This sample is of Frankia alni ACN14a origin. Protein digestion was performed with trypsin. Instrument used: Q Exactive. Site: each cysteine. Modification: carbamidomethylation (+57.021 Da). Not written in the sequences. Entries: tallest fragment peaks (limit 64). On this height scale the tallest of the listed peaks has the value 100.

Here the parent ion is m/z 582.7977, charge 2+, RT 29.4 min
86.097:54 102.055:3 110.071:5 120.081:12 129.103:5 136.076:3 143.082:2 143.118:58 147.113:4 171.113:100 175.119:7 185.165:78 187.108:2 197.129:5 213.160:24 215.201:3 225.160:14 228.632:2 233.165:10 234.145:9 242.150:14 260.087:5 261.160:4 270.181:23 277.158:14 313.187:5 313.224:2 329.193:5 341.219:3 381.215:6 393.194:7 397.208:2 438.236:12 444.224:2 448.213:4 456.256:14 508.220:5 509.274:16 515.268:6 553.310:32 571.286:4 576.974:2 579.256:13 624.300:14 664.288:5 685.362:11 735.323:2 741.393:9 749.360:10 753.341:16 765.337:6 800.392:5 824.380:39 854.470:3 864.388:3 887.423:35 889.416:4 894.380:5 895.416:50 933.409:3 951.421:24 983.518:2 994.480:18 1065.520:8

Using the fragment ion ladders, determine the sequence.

Precursor record: m/z 582.7977 | charge 2+ | neutral mass 1163.581 Da.

y-ion ladder, read starting at the C-terminus, from H2O plus a proton (19.018):
y1 147.113: +128.095 = K
y2 234.145: +87.032 = S
y3 381.215: +147.070 = F
y4 438.236: +57.021 = G
y5 509.274: +71.038 = A
y6 624.300: +115.026 = D
y7 753.341: +129.041 = E
y8 824.380: +71.039 = A
y9 895.416: +71.036 = A
y10 994.480: +99.064 = V
y11 1065.520: +71.040 = A
Interval from the last y ion to the full peptide (MH+): 99.07 = V

Reading the b ions from the N-terminus, with a proton (1.007) as the start:
b2 171.113: +170.106 = maybe A + V, or G + L/I; order not shown
b3 270.181: +99.068 = V
b4 341.219: +71.038 = A

The spectrum is assigned to VAVAAEDAGFSK, calculated mass 1163.582 Da.

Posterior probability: 99%
Identified fragments: b2 (171.113) | a2 (143.118) | y9 (895.416) | y8 (824.380) | b3 (270.181) | y10 (994.480) | y5 (509.274) | y7 (753.341) | internal AVA (242.150) | y6 (624.300) | y4 (438.236) | Imm-F (120.081) | y2 (234.145) | y11 (1065.520) | y3 (381.215) | internal AVAA (313.187) | y1-H2O (129.103) | y9++ (448.213) | y1 (147.113) | b4 (341.219) | Imm-E (102.055) | y7-H2O (735.323) | internal AA (143.082) | a4 (313.224)